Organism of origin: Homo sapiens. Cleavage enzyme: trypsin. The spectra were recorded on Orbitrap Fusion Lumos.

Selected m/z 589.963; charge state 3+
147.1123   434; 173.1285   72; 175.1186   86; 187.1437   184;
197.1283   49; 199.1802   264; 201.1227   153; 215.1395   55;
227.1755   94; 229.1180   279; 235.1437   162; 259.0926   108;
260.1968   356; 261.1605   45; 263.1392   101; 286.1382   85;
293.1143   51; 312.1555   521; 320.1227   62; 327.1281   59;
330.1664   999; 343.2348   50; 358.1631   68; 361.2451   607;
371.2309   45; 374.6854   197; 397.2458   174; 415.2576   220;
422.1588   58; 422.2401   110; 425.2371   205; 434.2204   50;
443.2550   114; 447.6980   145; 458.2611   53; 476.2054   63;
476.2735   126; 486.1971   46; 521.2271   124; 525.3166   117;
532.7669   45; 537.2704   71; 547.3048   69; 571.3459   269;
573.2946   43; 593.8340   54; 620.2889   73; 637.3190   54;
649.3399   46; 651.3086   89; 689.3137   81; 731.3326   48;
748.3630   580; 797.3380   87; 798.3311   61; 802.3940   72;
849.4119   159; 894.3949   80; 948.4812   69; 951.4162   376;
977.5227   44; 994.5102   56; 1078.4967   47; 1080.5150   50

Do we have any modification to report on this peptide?
No, nothing to report.

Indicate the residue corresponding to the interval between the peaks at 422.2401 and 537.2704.
Measured gap 115.0303 versus residue mass 115.0269: a match to aspartate (D).

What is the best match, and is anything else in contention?
- VYEEVLSVTPNDGFAK - high, 99%

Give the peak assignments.
| m/z | ion |
|---|---|
| 147.11 | y1 |
| 201.12 | y2-NH3 |
| 235.14 | a2 |
| 263.14 | b2 |
| 320.12 | int. DGF |
| 327.13 | int. PND |
| 358.16 | int. EEV |
| 374.69 | y7^2+ |
| 422.16 | int. YEE |
| 422.24 | y4 |
| 521.23 | b4 |
| 537.27 | y5 |
| 620.29 | b5 |
| 651.31 | y6 |
| 731.33 | y7-NH3 |
| 748.36 | y7 |
| 802.39 | b7-H2O |
| 849.41 | y8 |
| 948.48 | y9 |

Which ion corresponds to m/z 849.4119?
The peak at m/z 849.4119 is the ion y8, which here means the last 8 residues (TPNDGFAK), charge 1+.